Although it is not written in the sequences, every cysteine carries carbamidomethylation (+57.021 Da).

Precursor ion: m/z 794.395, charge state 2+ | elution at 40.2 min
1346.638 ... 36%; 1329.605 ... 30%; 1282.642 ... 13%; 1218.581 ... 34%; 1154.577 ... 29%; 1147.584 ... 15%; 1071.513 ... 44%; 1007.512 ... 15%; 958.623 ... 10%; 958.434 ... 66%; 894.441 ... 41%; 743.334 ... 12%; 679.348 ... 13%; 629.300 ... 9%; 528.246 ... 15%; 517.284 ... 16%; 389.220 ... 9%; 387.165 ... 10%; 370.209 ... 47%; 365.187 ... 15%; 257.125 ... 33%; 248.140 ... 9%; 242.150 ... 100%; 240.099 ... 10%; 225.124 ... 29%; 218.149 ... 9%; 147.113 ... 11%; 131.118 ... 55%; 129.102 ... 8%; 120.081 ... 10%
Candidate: IQQFLSQNTYM[Oxidation]AK
ID confidence: 0.99
Mods: oxidation on M11
Formula: C70H110N18O22S
Monoisotopic mass: 1586.7763 Da
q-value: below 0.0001
Order not shown by the fragments: I1-Q2, S6-Q7
Fragment matches: b2 242.150; y8 958.434; b3 370.209; y9 1071.513; y11 1346.638; y10 1218.581; QQ internal 257.125; y11-NH3 1329.605; b2-NH3 225.124; y10-CH4SO 1154.577; b4 517.284; y4 528.246; y9-CH4SO 1007.512; y3 365.187; y11-CH4SO 1282.642; y6 743.334; y1 147.113; imm F 120.081; QFL internal 389.220; y5 629.300; y2 218.149; y1-H2O 129.102

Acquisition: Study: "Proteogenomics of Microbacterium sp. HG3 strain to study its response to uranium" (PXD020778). The sample material stems from Microbacterium sp. Sample conditions: strain: HG3. Proteins were proteolysed with trypsin. Instrument used: Q Exactive HF.